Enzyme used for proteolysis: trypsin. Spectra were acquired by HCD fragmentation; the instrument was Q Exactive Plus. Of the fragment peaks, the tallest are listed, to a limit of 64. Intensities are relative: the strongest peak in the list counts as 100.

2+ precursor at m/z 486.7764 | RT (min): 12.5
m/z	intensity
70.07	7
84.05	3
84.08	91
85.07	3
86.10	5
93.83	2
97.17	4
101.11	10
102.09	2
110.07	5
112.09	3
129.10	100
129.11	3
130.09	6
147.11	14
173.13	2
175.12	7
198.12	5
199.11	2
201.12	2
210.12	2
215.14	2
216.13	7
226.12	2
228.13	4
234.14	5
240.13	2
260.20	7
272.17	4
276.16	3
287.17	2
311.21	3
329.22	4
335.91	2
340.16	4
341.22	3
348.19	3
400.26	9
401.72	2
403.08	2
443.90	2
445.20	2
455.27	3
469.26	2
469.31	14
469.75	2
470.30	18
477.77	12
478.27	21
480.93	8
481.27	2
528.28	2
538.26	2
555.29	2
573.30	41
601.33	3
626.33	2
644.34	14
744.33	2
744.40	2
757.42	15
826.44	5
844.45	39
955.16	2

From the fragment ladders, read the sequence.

Precursor m/z = 486.7764, charge = 2+, neutral mass = 971.538 Da.

Beginning at water plus a proton (19.018), read the y ions from the C-terminus:
y1 147.11: +128.09 = K
y2 234.14: +87.03 = S
y3 348.19: +114.05 = N
y5 573.30: +225.11 = a gap that may be P + Q (this step gives no order)
y6 644.34: +71.04 = A
y7 757.42: +113.08 = L/I
y8 844.45: +87.03 = S
From the last y ion to the intact peptide (MH+): 128.10 = K

The b-ion series, read from the N-terminus, with a start of 1.007 (one proton):
b2 216.13: +215.12 = a gap that may be K + S (this step gives no order)
b3 329.22: +113.09 = L/I
b4 400.26: +71.04 = A
b ion 826.44: +426.18 = unidentified residues
Final b -> MH+ less water: 128.09 = K

Reading, N- to C-terminus: KSLA(225.11 Da)NSK (unresolved stretches are given as masses). Read L as L or I.

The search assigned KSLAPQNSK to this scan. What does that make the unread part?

Gap 225.11 -> PQ (225.111)
Its calculated mass is 971.540 Da, and the precursor gives 971.538.

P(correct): 99%
Peaks accounted for: imm(P) 70.07, imm(Q-NH3) 84.05, imm(K-NH3) 84.08, imm(L/I) 86.10, a1 101.11, y1-H2O 129.10, y1-NH3 130.09, y1 147.11, internal SL-CO 173.13, b2-H2O 198.12, b2-NH3 199.11, internal SL 201.12, b2 216.13, internal PQ 226.12, y2 234.14, b3-H2O 311.21, b3 329.22, internal PQN 340.16, y3 348.19, b4 400.26, p-H2O++ 477.77, p-NH3++ 478.27, y5-H2O 555.29, y5 573.30, y6-H2O 626.33, y6 644.34, y7 757.42, b8 826.44, y8 844.45